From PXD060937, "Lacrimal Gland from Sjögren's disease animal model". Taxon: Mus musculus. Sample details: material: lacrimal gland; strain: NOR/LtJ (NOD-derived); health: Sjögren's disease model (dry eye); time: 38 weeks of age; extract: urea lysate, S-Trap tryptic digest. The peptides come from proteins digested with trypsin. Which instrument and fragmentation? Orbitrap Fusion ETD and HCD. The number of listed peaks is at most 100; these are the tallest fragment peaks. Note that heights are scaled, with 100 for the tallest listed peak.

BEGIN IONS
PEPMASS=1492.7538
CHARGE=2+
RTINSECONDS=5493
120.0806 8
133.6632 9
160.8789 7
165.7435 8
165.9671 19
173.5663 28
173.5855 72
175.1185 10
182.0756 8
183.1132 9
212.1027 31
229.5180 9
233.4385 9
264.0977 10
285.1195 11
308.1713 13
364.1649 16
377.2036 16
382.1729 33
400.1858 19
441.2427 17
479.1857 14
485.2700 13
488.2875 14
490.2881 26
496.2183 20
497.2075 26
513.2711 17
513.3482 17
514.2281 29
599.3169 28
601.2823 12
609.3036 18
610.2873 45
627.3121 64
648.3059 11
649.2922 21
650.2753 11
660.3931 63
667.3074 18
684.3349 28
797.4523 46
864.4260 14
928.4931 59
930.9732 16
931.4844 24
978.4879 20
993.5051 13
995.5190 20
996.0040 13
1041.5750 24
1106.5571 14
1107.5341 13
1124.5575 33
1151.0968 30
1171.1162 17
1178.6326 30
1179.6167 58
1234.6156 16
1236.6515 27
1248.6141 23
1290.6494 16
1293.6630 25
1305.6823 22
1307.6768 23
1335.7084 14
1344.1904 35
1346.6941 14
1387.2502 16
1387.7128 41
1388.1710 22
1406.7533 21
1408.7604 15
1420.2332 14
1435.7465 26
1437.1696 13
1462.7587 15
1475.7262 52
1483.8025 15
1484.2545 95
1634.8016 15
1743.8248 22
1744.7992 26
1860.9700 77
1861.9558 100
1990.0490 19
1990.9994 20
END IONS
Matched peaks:
ion	m/z
y3	377.2036
y4	490.2881
y6	660.3931
y7	797.4523
y8	928.4931
y9	1041.5750
y10	1178.6326
y11	1307.6768
y12	1406.7533
y16	1860.9700
y16^2	930.9732
y20^2	1151.0968
y21^2	1179.6167
y26^2	1435.7465
b2	212.1027
b4	400.1858
b5	514.2281
b6	627.3121
b7	684.3349
b10	995.5190
b11	1124.5575
y11-NH3	1290.6494
b4-H2O	382.1729
b5-H2O	496.2183
b5-NH3	497.2075
b6-H2O	609.3036
b6-NH3	610.2873
b7-NH3	667.3074
b9-H2O	864.4260
b10-NH3	978.4879
b11-H2O	1106.5571
b11-NH3	1107.5341
b25-NH3^2	1346.6941
a6	599.3169
prec-NH3^2	1484.2545
HGI internal	308.1713
PSTNL internal	513.2711
Assignment: NPSTNLGPTLEPEEVVEHLMHGILTEK [firm, 99%]
PTMs: none
Formula: C130H210N34O44S
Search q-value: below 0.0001
Source protein: Estradiol 17-beta-dehydrogenase 11 (Hsd17b11, Q9EQ06)
Residues: 228-254
Taxon: Mus musculus
Precursor neutral mass: 2983.493 Da
Order not shown by the fragments: S3-T4, P8-L10, P12-V15, G22-I23, T25-K27